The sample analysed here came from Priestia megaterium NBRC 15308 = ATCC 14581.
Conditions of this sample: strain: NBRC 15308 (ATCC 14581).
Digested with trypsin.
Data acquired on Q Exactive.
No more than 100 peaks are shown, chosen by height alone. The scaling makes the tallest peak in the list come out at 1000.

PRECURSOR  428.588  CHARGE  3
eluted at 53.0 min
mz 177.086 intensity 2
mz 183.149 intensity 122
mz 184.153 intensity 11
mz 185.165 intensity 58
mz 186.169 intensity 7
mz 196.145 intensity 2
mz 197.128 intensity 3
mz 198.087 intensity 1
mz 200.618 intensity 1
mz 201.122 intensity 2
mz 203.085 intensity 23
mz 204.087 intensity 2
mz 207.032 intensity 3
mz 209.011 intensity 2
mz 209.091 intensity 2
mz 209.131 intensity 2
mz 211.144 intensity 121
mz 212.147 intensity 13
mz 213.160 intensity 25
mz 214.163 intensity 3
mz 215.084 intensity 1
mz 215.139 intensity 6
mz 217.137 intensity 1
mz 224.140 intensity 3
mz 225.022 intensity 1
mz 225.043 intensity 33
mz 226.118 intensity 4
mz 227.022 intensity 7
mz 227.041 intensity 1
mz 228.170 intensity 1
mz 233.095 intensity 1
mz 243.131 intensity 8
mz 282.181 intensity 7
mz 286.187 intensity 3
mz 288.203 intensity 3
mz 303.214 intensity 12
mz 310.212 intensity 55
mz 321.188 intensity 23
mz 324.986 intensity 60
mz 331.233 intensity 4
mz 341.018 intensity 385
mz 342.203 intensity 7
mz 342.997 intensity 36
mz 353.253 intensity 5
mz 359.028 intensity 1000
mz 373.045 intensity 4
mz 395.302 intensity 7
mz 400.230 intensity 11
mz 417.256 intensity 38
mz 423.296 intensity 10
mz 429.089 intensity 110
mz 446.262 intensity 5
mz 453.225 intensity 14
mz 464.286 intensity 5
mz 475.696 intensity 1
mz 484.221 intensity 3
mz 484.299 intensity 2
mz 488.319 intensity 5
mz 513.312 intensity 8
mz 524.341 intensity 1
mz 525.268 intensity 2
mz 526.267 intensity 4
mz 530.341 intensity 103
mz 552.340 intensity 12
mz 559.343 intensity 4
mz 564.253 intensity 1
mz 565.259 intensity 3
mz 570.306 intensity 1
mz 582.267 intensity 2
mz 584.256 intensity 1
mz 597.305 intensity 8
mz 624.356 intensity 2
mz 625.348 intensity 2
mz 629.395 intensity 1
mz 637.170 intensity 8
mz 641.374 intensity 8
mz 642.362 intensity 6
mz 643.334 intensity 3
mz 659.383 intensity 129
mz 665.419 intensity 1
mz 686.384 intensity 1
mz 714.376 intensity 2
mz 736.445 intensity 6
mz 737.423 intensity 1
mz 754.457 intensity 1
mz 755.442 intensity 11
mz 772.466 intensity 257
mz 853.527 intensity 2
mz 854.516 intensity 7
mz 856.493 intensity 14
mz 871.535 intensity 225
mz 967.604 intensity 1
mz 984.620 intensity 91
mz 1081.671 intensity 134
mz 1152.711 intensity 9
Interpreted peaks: 303.214: y2 +KR, 417.256: y3 +N, 209.131: y3^2+, 530.341: y4 +L, 659.383: y5 +E, 772.466: y6 +L, 871.535: y7 +V, 984.620: y8 +L, 1081.671: y9 +P, 1152.711: y10 +A, 203.085: b2 +MA, 286.187: y2-NH3, 400.230: y3-NH3, 200.618: y3-NH3^2+, 513.312: y4-NH3, 641.374: y5-H2O, 642.362: y5-NH3, 321.188: y5-H2O^2+, 754.457: y6-H2O, 755.442: y6-NH3, 853.527: y7-H2O, 854.516: y7-NH3, 484.299: y8-NH3^2+, 282.181: int(APL), 310.212: int(PLV), 342.203: int(VLE), 423.296: int(PLVL), 552.340: int(PLVLE), 665.419: int(PLVLEL), 204.087: b2 13C
Matches:
1) MAPLVLELNKR (99%)
Chemical formula: C57H102N16O15S | Bond coverage: 9 of 10 | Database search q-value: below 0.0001 | Protein: UDP-N-acetylglucosamine 2-epimerase (non-hydrolyzing) (BG04_3438, A0A0B6AKQ8) | Location: 20-30 | Taxon: Priestia megaterium | Neutral mass: 1282.742 Da